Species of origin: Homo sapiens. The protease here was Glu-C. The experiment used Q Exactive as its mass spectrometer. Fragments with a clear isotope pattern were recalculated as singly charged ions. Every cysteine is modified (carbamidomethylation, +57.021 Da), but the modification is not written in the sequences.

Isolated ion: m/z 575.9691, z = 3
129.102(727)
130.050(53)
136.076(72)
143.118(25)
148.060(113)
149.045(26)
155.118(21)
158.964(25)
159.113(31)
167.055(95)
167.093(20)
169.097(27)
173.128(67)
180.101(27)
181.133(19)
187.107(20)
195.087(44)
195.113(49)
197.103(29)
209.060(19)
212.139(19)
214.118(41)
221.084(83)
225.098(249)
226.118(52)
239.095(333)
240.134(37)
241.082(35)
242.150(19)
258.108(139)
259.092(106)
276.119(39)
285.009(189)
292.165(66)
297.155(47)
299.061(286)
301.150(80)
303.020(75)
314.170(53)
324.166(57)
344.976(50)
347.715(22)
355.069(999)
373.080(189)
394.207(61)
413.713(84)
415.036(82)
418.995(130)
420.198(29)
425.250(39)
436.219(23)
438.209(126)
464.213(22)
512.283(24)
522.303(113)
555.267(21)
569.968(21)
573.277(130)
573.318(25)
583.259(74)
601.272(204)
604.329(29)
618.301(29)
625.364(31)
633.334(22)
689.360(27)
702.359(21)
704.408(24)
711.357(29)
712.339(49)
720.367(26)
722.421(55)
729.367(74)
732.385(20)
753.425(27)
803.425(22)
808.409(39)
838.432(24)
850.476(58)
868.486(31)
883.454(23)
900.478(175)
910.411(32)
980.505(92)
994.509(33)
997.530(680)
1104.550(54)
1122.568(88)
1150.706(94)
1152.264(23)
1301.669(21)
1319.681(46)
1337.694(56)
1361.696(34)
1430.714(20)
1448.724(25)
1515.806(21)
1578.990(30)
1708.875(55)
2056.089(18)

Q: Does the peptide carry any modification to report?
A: No modification to report.

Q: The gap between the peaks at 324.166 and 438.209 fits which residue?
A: The difference is 114.043, which corresponds to asparagine (N), residue mass 114.043.

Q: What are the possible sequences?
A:
* HSVNYKPPAQKSIQE (prob. 0.99)

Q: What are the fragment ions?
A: y1-H2O (130.050), imm. Y (136.076), y1 (148.060), a2 (197.103), b2 (225.098), y2-H2O (258.108), y2-NH3 (259.092), y2 (276.119), internal PAQ (297.155), internal SVN (301.150), b3 (324.166), internal PPAQ (394.207), b7 2+ (413.713), b4-H2O (420.198), internal PAQK (425.250), b4 (438.209), internal SVNY (464.213), internal PAQKS (512.283), internal PPAQK (522.303), p-H2O 3+ (569.968), a5 (573.277), b5-H2O (583.259), b5 (601.272), y5 (604.329), internal PAQKSI (625.364), b6-H2O (711.357), b6-NH3 (712.339), b6 (729.367), y6 (732.385), y7 (803.425), b7-H2O (808.409), y8-NH3 (883.454), y8 (900.478), y9-NH3 (980.505), b9 (994.509), y9 (997.530), b10-H2O (1104.550), b10 (1122.568), b12-H2O (1319.681), b12 (1337.694)